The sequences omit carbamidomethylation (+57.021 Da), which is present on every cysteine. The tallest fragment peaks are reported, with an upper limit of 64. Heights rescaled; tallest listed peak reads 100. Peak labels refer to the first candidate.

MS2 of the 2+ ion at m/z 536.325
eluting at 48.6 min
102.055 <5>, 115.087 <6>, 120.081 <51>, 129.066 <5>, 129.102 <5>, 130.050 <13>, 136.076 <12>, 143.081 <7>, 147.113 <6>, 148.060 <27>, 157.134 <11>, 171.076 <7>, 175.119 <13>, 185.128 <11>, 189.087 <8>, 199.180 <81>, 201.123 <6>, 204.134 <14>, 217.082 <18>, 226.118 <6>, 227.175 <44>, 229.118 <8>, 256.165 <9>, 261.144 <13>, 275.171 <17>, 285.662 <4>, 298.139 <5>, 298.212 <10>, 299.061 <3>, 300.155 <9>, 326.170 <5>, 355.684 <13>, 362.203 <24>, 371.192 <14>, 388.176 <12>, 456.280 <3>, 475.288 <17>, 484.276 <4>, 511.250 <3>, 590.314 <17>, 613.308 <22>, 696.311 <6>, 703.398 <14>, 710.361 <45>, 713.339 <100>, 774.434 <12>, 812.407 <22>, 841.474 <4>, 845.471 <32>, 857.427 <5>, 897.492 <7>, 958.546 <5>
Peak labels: 147.11 = y1 | 204.13 = y2 | 275.17 = y3 | 362.20 = y4 | 475.29 = y5 | 590.31 = y6 | 703.40 = y7 | 774.43 = y8 | 845.47 = y9 | 227.18 = b2 | 298.21 = b3 | 129.10 = y1-18 | 199.18 = a2 | 256.17 = internal LAA | 300.16 = internal AID | 371.19 = internal AAID
Sequences that fit:
- ILAAIDLSAGK (confident, 99%)
Monoisotopic mass: 1070.6336 Da | Share of listed intensity explained: 40% | Backbone bonds with an ion: 9 of 10 | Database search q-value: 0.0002 | Measured neutral mass: 1070.635 Da | Order not fixed by the main ion series: none

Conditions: Organism: Synechococcus elongatus PCC 7942 = FACHB-805. Isolated thylakoid membranes digested in-solution with trypsin (Rapigest, ammonium bicarbonate), C18 StageTip desalting; nanoLC-MS/MS on a Q Exactive in data-dependent top-10 mode; label-free quantification in Progenesis QI. Recorded for this sample: strain: PCC 7942; material: isolated thylakoid membranes; genotype: wild type; medium: BG11; treatment: growth light (40 µmol photons m-2 s-1); time: 14 days. Peptides were produced with trypsin as the protease. Mass spectrometer used: Q Exactive.